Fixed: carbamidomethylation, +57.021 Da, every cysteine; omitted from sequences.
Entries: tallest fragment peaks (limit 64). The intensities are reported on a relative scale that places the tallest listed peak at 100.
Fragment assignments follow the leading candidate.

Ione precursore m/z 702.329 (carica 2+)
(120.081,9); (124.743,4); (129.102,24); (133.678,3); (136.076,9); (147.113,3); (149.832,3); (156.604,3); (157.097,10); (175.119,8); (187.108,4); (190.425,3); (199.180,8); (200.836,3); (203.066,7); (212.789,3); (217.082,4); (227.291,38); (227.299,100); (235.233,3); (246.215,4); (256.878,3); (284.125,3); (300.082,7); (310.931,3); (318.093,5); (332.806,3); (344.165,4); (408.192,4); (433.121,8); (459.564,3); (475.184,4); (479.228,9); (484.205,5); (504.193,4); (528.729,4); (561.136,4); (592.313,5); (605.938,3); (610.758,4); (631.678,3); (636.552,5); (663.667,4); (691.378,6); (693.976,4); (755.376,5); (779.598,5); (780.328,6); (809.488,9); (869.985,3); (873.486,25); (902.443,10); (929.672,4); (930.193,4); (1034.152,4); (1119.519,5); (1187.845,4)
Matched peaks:
| m/z | ion |
|---|---|
| 147.113 | y1 +K |
| 408.192 | y3 +M[+15.9949]N |
| 479.228 | y4 +A |
| 592.313 | y5 +L |
| 755.376 | y6 +Y |
| 902.443 | y7 +F |
| 157.097 | b2 +GV |
| 691.378 | y6-CH4SO |
| 484.205 | b5-H2O |
| 129.102 | a2 |
| 120.081 | F immonium |
| 136.076 | Y immonium |
Sequence: GVESEFYLAM[+15.9949]NK (prob. 99%)
Intensity explained: 22% | Backbone bonds with an ion: 7 of 11 | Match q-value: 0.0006 | Protein's organism: Homo sapiens | Observed mass: 1402.643 Da | Order not shown by the fragments: G1-V2, E3-E5, M10-N11

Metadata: Organism: Homo sapiens. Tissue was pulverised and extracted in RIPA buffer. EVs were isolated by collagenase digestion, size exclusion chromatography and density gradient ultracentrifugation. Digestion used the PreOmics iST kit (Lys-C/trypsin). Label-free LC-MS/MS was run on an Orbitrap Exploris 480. The peptides result from digestion with trypsin. The fragmentation method was HCD, and the measurements were made on Orbitrap Exploris 480.